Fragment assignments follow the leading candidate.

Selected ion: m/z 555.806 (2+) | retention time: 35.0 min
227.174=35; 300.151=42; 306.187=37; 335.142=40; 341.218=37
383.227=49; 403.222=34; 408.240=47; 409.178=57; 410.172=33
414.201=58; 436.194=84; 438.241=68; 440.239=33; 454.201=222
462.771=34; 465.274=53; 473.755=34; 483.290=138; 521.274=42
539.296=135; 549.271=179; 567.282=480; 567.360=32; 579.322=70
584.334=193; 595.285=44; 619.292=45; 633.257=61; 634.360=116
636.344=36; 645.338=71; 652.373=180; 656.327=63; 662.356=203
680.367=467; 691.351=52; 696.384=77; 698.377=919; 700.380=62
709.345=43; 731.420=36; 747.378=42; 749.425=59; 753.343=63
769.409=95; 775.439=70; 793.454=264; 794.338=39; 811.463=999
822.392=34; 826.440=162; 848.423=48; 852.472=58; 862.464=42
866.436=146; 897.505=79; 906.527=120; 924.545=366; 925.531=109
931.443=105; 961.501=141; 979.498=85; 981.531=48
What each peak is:
227.17: y2-H2O
300.15: b3
341.22: internal-IIN
454.20: internal-NTHT
462.77: y8(2+)
465.27: y4-H2O
483.29: y4
584.33: y5
680.37: y6-H2O
698.38: y6
747.38: b7-H2O
793.45: y7-H2O
811.46: y7
848.42: b8-H2O
866.44: b8
906.53: y8-H2O
924.55: y8
961.50: b9-H2O
979.50: b9
Best hit: GEIINTHTLL [0.99]
Monoisotopic mass: 1109.6081 Da
Matched intensity: 55%
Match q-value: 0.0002
Protein: Ras GTPase-activating-like protein IQGAP1 (IQGAP1, P46940)
Location: 1300-1309
Measured neutral mass: 1109.597 Da
Order not fixed by the main ion series: G1-E2, H7-T8

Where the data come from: The sample analysed here came from Homo sapiens. The study maps the HLA class I immunopeptidome of mesothelioma to find candidate vaccine antigens such as cancer-testis antigens, endogenous retrovirus peptides and modified peptides. This deposit holds four pleural effusion cell samples, one per patient with epithelioid mesothelioma, each analysed once; there is no control group. Pleural effusion cells lysed; HLA class I complexes immunoprecipitated with W6/32 on Protein A resin, eluted with 10% acetic acid, filtered through a 5 kDa cutoff; Evosep One Whisper 20 SPD, timsTOF Pro 2 DDA with iRT peptides. Sample conditions: material: pleural effusion cells; clinical group: epithelioid malignant pleural mesothelioma; extract: HLA class I peptides (W6/32 immunoprecipitation). A protease was not used on the sample before the peptides were measured. Data were collected on Bruker Daltonics timsTOF series.